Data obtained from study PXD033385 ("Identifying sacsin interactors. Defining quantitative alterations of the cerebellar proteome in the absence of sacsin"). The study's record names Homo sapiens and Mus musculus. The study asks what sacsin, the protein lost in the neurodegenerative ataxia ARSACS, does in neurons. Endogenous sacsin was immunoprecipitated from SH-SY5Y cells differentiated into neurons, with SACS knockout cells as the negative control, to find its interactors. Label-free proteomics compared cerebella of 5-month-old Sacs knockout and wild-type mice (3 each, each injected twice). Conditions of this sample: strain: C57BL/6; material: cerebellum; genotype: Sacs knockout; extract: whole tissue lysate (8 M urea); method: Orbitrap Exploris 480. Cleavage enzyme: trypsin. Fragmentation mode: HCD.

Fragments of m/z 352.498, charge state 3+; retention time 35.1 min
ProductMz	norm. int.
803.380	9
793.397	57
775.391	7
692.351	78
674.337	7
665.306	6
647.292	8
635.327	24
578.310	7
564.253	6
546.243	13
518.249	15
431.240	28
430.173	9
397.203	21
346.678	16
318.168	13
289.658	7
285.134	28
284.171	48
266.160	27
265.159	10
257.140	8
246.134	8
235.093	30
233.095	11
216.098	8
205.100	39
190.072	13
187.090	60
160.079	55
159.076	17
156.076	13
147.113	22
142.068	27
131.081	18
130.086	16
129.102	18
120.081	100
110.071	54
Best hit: MMTGGFFHK - 0.99
PTMs: none | Chemical formula: C48H70N12O11S2 | Share of listed intensity explained: 73% | Order not fixed by the main ion series: none
Matched peaks:
- Imm-H, 110.07
- Imm-F, 120.08
- y1-H2O+, 129.10
- y1-NH3+, 130.09
- internal TG-CO, 131.08
- y1+, 147.11
- internal TG, 159.08
- internal MT-CO, 205.10
- internal TGG, 216.10
- internal MT, 233.10
- a2+, 235.09
- internal FH-CO, 257.14
- y2-H2O+, 266.16
- y2+, 284.17
- internal FH, 285.13
- y4++, 289.66
- y5++, 318.17
- y6++, 346.68
- y7++, 397.20
- y3+, 431.24
- y4+, 578.31
- y5+, 635.33
- y6+, 692.35
- y7-H2O+, 775.39
- y7+, 793.40